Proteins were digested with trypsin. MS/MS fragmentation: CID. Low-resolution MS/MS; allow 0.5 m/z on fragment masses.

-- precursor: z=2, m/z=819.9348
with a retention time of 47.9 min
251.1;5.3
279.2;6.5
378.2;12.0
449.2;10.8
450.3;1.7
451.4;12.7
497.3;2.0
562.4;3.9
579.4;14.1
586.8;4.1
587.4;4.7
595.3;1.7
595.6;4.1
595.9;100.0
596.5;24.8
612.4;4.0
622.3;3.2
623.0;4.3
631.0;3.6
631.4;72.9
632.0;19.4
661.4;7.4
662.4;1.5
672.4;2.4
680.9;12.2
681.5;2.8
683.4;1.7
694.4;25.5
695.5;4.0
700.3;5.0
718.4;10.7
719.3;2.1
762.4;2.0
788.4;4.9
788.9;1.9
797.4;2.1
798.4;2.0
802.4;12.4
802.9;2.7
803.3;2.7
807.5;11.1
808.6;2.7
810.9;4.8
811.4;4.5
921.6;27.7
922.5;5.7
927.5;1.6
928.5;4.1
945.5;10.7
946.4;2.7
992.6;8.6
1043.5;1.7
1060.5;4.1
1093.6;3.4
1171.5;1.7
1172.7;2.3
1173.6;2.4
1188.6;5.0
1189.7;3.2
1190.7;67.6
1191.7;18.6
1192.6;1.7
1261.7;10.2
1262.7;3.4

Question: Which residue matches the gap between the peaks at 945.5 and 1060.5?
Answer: Gap: 115.0 | Match: aspartate (D) | Residue mass: 115.0

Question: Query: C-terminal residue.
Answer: Lysine, written K.

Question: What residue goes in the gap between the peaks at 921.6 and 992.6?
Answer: The peaks are 71.0 apart, matching alanine (A) with residue mass 71.0.

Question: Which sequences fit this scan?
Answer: DYVAPTANLDQK(+304.21) (firm)

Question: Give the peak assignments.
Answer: a2 = 251.1, b2 = 279.2, b3 = 378.2, b4 = 449.2, b4 13C = 450.3, y1 = 451.4, y2-NH3 = 562.4, y2 = 579.4, y8++ = 595.9, y9++ = 631.4, y10++ = 680.9, y3 = 694.4, y3 13C = 695.5, b7-H2O = 700.3, b7 = 718.4, b7 13C = 719.3, y4 = 807.5, y4 13C = 808.6, y5 = 921.6, y5 13C = 922.5, b9-H2O = 927.5, b9-NH3 = 928.5, b9 = 945.5, b9 13C = 946.4, y6 = 992.6, b10-NH3 = 1043.5, b10 = 1060.5, y7 = 1093.6, b11-NH3 = 1171.5, y8-H2O = 1172.7, y8-NH3 = 1173.6, b11 = 1188.6, b11 13C = 1189.7, y8 = 1190.7, y8 13C = 1191.7, y9 = 1261.7, y9 13C = 1262.7

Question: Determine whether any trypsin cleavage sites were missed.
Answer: None were missed.

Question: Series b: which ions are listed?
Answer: b2, b3, b4, b7, b9, b10 and b11.